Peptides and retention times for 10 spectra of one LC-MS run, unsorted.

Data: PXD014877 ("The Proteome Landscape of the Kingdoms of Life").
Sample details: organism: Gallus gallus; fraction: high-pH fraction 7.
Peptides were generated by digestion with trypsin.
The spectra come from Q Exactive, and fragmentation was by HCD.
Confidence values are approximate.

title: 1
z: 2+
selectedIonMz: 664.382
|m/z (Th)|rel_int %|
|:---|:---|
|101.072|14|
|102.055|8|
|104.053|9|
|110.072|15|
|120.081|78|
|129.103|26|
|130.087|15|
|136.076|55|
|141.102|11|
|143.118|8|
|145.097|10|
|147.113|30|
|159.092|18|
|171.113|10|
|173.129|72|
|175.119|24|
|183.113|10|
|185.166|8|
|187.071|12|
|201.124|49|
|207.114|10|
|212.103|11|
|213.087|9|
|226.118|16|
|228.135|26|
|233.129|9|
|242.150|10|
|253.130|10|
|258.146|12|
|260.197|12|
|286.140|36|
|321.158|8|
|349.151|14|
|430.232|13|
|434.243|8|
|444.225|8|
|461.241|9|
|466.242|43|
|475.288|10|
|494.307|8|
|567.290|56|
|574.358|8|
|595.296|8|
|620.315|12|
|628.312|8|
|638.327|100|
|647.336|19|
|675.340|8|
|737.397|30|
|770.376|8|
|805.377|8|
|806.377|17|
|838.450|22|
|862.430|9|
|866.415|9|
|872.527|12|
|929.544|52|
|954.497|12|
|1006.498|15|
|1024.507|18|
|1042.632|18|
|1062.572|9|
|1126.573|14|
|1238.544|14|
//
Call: ADVLGGLQVSQIK, probability 0.99
Ion assignments: 147.113: y1, 260.197: y2, 475.288: y4, 574.358: y5, 872.527: y8, 929.544: y9, 1042.632: y10, 187.071: b2, 286.140: b3, 129.103: y1-18, 130.087: y1-17, 258.146: a3, 101.072: immonium Q
RT: 126.0 min

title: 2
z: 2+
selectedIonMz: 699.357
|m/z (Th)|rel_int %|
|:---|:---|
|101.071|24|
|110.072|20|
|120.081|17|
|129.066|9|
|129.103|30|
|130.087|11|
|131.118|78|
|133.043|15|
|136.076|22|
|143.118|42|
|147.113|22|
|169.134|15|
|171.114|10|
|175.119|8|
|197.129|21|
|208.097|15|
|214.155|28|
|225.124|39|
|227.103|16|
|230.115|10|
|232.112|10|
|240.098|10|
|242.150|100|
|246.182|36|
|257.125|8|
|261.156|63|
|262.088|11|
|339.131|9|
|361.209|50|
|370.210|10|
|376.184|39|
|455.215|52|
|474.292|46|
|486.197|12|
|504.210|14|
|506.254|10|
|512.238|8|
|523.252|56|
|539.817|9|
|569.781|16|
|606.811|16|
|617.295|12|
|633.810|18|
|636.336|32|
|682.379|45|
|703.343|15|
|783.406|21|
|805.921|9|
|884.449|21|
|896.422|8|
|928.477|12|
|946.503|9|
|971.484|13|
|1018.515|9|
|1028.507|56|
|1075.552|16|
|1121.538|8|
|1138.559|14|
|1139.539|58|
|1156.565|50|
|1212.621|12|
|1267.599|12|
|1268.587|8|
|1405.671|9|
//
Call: LQQGSTFLFN[Deamidated]NK, probability 0.95
Ion assignments: 147.113: y1, 261.156: y2, 376.184: y3, 523.252: y4, 636.336: y5, 783.406: y6, 884.449: y7, 971.484: y8, 1028.507: y9, 1156.565: y10, 242.150: b2, 370.210: b3, 129.103: y1-18, 130.087: y1-17, 1138.559: y10-18, 1139.539: y10-17, 569.781: y10-18(2+), 1267.599: y11-17, 633.810: y11-18(2+), 225.124: b2-17, 214.155: a2, 257.125: QQ internal, 101.071: immonium Q, 120.081: immonium F
RT: 108.2 min

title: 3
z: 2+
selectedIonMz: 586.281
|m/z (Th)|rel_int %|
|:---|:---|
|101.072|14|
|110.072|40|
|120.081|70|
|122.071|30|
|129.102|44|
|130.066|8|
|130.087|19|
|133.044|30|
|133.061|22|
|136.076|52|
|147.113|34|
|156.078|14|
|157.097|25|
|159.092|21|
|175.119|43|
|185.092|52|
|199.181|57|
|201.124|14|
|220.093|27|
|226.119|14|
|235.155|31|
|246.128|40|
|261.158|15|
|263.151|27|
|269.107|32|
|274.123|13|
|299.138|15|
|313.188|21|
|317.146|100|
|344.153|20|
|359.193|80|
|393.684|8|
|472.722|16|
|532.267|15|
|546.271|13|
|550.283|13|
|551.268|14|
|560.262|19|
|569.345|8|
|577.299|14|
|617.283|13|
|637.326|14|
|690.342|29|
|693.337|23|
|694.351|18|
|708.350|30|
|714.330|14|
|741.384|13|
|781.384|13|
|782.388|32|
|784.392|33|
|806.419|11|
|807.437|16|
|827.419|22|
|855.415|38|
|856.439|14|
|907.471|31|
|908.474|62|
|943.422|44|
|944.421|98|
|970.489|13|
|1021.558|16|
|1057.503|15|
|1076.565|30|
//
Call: MHPALSAFPSN, probability 0.99
Ion assignments: 133.061: y1, 220.093: y2, 317.146: y3, 269.107: b2, 550.283: b5, 708.350: b7, 855.415: b8, 299.138: y3-18, 532.267: b5-18, 690.342: b7-18, 827.419: a8, 110.072: immonium H, 120.081: immonium F
RT: 95.1 min

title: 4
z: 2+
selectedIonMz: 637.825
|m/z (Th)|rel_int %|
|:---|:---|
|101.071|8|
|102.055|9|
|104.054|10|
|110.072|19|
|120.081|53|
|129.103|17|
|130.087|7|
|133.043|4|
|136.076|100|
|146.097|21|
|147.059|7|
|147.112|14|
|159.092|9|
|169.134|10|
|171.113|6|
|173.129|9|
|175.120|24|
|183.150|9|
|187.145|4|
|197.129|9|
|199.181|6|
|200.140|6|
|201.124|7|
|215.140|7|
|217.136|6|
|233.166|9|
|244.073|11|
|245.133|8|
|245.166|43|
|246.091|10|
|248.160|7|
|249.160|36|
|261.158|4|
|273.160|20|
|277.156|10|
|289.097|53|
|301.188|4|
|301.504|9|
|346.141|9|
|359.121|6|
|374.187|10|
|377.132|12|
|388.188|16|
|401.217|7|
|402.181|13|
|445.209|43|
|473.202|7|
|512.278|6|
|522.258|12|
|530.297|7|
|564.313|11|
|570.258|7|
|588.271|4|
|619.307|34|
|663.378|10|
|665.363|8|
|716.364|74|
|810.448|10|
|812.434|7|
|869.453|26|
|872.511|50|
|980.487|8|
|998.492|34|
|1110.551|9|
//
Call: LYEGFYDVLR, probability 0.99
Ion assignments: 175.120: y1, 665.363: y5, 812.434: y6, 869.453: y7, 998.492: y8, 277.156: b2, 980.487: y8-18, 388.188: b3-18, 445.209: b4-18, 249.160: a2, 102.055: immonium E, 120.081: immonium F, 136.076: immonium Y
RT: 148.3 min

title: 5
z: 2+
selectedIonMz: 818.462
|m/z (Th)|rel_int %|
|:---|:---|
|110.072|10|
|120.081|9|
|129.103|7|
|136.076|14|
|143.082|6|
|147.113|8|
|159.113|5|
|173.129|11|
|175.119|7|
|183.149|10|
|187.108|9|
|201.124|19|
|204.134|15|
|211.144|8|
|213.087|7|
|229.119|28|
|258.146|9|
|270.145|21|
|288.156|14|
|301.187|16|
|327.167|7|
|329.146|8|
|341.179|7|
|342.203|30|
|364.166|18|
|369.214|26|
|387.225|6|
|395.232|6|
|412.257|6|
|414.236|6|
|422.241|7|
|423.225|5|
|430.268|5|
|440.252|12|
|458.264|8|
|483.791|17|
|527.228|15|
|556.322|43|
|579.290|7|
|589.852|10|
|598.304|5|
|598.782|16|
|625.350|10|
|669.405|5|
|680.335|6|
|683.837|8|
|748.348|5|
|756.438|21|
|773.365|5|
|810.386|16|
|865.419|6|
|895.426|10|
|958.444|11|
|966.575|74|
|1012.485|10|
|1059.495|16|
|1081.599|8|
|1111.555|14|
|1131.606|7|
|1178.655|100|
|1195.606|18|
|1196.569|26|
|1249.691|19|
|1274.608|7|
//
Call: SLSVAPDPISIPGNLR, probability 0.90
Ion assignments: 175.119: y1, 556.322: y5, 669.405: y6, 756.438: y7, 966.575: y9, 483.791: y9(2+), 1081.599: y10, 1178.655: y11, 1249.691: y12, 625.350: y12(2+), 201.124: b2, 288.156: b3, 387.225: b4, 458.264: b5, 270.145: b3-18, 369.214: b4-18, 440.252: b5-18, 173.129: a2, 430.268: a5, 159.113: SV-28 internal, 183.149: PI-28 internal, 187.108: SV internal, 211.144: PI internal, 213.087: PD internal, 258.146: SVA internal, 423.225: PDPI internal
RT: 152.3 min

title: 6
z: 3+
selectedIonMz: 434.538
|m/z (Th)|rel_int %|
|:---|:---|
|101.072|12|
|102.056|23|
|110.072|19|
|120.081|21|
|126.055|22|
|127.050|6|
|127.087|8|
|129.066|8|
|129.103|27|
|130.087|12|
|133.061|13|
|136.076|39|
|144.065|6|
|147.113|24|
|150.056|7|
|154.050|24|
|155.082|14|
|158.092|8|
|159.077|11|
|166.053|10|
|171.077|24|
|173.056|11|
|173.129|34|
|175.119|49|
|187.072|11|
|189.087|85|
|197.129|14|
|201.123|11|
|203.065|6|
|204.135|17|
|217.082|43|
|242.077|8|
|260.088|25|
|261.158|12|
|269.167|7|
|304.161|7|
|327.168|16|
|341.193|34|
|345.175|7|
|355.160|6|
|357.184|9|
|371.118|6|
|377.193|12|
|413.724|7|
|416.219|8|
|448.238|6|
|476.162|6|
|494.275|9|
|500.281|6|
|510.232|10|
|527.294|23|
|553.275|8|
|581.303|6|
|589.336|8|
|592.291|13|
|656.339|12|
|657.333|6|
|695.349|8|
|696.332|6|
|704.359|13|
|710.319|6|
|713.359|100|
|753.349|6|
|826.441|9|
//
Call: SEGDSIGESVHGK, probability 0.99
Ion assignments: 147.113: y1, 204.135: y2, 341.193: y3, 527.294: y5, 656.339: y6, 713.359: y7, 357.184: y7(2+), 826.441: y8, 413.724: y8(2+), 217.082: b2, 476.162: b5, 129.103: y1-18, 130.087: y1-17, 695.349: y7-18, 696.332: y7-17, 448.238: y9-18(2+), 371.118: b4-18, 189.087: a2, 159.077: EG-28 internal, 173.056: GD internal, 173.129: SI-28 internal, 187.072: EG internal, 201.123: SI internal, 203.065: DS internal, 242.077: GDS-18 internal, 260.088: GDS internal, 102.056: immonium E, 110.072: immonium H
RT: 33.6 min

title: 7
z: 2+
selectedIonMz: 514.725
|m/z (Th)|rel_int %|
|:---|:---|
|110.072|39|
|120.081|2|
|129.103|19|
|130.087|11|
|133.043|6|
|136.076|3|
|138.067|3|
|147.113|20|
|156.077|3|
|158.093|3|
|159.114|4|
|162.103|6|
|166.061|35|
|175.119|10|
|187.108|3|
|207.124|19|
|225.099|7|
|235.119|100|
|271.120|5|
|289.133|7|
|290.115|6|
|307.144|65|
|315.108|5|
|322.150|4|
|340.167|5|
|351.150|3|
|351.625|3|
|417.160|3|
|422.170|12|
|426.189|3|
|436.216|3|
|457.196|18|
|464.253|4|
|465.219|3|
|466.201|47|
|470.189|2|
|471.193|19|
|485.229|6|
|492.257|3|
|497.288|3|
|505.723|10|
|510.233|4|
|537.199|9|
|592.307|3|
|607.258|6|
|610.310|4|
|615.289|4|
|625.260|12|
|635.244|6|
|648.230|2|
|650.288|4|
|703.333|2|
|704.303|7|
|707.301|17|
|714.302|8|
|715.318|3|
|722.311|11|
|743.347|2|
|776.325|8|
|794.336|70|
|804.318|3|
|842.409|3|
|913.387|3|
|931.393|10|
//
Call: PHSGIDDC[Carbamidomethyl]K, probability 0.99
Ion assignments: 147.113: y1, 307.144: y2, 422.170: y3, 537.199: y4, 650.288: y5, 707.301: y6, 794.336: y7, 931.393: y8, 466.201: y8(2+), 235.119: b2, 322.150: b3, 492.257: b5, 722.311: b7, 129.103: y1-18, 130.087: y1-17, 289.133: y2-18, 290.115: y2-17, 776.325: y7-18, 913.387: y8-18, 457.196: y8-18(2+), 704.303: b7-18, 207.124: a2, 505.723: prec-18(2+), 225.099: HS internal, 110.072: immonium H, 133.043: immonium C(cam)
RT: 22.1 min

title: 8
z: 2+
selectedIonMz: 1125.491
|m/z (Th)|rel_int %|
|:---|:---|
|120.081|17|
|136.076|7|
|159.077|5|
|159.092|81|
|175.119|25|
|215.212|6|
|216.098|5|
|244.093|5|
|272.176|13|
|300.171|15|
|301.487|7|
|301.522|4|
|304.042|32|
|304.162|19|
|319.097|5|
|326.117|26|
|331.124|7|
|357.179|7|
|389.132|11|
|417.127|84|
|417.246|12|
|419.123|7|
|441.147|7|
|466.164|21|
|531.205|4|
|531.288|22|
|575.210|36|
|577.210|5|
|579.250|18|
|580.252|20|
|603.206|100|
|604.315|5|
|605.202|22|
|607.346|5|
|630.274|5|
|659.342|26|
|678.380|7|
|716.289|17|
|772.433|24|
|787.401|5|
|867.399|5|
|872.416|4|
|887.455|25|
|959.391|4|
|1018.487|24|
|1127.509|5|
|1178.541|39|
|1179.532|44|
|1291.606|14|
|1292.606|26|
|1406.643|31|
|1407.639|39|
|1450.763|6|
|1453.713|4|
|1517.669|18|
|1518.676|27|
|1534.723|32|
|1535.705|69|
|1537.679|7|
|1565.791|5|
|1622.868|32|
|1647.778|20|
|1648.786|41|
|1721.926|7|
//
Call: C[Pyro-carbamidomethyl]C[Carbamidomethyl]LWIQDLC[Carbamidomethyl]MDLQNLER, probability 0.90
Ion assignments: 175.119: y1, 304.162: y2, 417.246: y3, 531.288: y4, 659.342: y5, 772.433: y6, 887.455: y7, 1018.487: y8, 1178.541: y9, 1291.606: y10, 1406.643: y11, 1534.723: y12, 1647.778: y13, 304.042: b2, 417.127: b3, 603.206: b4, 716.289: b5, 959.391: b7, 1517.669: y12-17, 389.132: a3, 575.210: a4, 216.098: QD-28 internal, 244.093: QD internal, 272.176: LW-28 internal, 300.171: LW internal, 357.179: IQD internal, 159.092: immonium W, 1407.639: y11 isotope, 1518.676: y12-17 isotope
RT: 176.2 min

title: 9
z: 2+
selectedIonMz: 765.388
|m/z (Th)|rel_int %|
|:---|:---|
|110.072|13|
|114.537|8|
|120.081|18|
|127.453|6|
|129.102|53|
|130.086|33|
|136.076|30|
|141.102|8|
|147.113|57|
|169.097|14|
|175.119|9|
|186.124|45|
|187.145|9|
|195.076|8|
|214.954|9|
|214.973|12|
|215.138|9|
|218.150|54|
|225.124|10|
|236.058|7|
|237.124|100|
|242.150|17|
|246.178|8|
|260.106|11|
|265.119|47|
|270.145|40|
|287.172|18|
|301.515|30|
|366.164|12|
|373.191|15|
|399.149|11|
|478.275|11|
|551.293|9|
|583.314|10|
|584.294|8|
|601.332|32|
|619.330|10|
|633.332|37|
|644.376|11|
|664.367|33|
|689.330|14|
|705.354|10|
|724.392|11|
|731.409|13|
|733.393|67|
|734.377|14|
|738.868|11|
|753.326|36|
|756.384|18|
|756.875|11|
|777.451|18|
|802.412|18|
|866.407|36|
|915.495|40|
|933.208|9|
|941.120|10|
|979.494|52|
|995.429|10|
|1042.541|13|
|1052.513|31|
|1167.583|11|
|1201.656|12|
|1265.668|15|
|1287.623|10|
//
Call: TYTK[Carbamidomethyl]LLC[Carbamidomethyl]DM[Oxidation]IAK, probability 0.90
Ion assignments: 147.113: y1, 218.150: y2, 478.275: y4, 753.326: y6, 866.407: y7, 979.494: y8, 1265.668: y10, 633.332: y10(2+), 265.119: b2, 366.164: b3, 551.293: b4, 664.367: b5, 777.451: b6, 1052.513: b8, 129.102: y1-18, 130.086: y1-17, 689.330: y6-64, 802.412: y7-64, 915.495: y8-64, 1201.656: y10-64, 601.332: y10-64(2+), 237.124: a2, 733.393: prec-64(2+), 756.384: prec-18(2+), 756.875: prec-17(2+), 287.172: TK[Carbamidomethyl] internal, 136.076: immonium Y
RT: 88.5 min

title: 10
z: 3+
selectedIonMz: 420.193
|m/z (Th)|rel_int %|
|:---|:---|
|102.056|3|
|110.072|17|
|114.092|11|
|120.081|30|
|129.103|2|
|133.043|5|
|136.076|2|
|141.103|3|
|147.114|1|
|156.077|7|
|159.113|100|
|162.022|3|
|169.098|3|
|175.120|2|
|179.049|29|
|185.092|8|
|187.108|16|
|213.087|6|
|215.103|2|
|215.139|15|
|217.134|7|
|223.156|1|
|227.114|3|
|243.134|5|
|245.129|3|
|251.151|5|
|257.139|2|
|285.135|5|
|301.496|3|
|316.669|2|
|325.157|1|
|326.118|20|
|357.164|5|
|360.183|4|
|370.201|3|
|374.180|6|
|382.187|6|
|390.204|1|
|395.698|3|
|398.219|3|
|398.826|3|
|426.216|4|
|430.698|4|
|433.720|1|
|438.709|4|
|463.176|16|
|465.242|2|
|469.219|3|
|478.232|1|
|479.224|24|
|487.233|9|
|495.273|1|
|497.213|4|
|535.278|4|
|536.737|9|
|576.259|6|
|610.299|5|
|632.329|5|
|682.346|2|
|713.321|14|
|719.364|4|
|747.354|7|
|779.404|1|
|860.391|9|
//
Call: SVDPFHIHFC[Carbamidomethyl], probability 0.99
Ion assignments: 179.049: y1, 326.118: y2, 463.176: y3, 576.259: y4, 713.321: y5, 357.164: y5(2+), 860.391: y6, 430.698: y6(2+), 479.224: y7(2+), 536.737: y8(2+), 187.108: b2, 169.098: b2-18, 159.113: a2, 185.092: DP-28 internal, 213.087: DP internal, 215.103: VD internal, 217.134: PF-28 internal, 223.156: HI-28 internal, 245.129: PF internal, 251.151: HI internal, 257.139: FH-28 internal, 285.135: FH internal, 382.187: PFH internal, 398.219: FHI internal, 495.273: PFHI internal, 497.213: DPFH internal, 535.278: FHIH internal, 632.329: PFHIH internal, 779.404: PFHIHF internal, 110.072: immonium H, 120.081: immonium F, 133.043: immonium C(cam)
RT: 134.4 min